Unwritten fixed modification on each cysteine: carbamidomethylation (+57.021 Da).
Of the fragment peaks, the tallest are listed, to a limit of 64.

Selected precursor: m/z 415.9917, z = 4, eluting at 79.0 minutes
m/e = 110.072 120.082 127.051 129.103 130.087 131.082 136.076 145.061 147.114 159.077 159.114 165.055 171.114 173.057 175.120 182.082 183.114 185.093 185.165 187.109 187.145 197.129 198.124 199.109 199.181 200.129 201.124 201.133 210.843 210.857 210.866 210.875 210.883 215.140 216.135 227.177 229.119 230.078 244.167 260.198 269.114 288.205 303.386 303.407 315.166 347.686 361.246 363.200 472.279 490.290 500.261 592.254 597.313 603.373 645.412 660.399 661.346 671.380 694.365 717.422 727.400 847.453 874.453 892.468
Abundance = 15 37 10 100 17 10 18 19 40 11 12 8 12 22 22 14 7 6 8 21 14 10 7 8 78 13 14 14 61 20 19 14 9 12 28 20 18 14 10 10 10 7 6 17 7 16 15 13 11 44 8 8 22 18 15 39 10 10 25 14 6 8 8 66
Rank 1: LLLDVSKPTPPHSTR (prob. 99%)
Calculated monoisotopic mass: 1659.9308 Da; Precursor mass error: +4.1 ppm; Matched intensity: 25%
Labelled peaks:
mz,ion
110.072,immonium H
175.120,y1
199.181,a2
227.177,b2
347.686,y6 2+
363.200,y3
500.261,y4
597.313,y5
661.346,y12 2+
694.365,y6
874.453,y8-H2O
892.468,y8

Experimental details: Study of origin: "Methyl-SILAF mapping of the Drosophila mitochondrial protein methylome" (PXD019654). The sample comes from Drosophila melanogaster. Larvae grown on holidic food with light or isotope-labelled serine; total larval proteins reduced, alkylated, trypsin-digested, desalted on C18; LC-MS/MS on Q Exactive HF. The digesting enzyme was trypsin. Fragmentation was carried out by HCD.